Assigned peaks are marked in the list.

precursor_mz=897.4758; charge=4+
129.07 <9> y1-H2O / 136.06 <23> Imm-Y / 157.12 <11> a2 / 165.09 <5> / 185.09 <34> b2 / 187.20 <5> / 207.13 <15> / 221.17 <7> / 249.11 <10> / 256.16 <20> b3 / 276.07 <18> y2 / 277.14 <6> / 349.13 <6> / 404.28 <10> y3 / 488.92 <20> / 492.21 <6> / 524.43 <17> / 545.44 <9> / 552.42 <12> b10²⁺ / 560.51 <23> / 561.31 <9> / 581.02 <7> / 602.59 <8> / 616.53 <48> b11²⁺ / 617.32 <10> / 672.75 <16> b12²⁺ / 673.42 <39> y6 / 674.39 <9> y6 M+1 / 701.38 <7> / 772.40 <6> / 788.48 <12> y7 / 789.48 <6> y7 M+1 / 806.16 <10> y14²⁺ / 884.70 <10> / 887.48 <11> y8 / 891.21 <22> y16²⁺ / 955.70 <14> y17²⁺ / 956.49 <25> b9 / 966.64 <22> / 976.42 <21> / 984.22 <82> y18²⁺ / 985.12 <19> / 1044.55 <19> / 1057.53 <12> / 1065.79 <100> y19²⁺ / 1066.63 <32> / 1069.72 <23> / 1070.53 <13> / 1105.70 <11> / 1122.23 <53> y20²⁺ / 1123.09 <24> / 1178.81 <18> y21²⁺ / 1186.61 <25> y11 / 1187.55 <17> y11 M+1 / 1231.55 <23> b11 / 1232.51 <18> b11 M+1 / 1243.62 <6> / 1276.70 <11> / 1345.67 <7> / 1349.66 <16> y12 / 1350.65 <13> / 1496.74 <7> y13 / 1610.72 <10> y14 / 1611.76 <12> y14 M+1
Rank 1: IAAPFKQAEFQILYGEGINFYGELVDLGVKEK (prob. 99%)
Intensity explained: 64%
Cleavages seen: 19 of 31
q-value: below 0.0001
Residues the ladder does not order: I1-A2, P4-E9, G17-I18, G22-L24, L27-V29, E31-K32

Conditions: Enzyme: trypsin. Acquisition: HCD on Orbitrap Fusion. Fragment masses are of low resolution, good to about 0.5 m/z.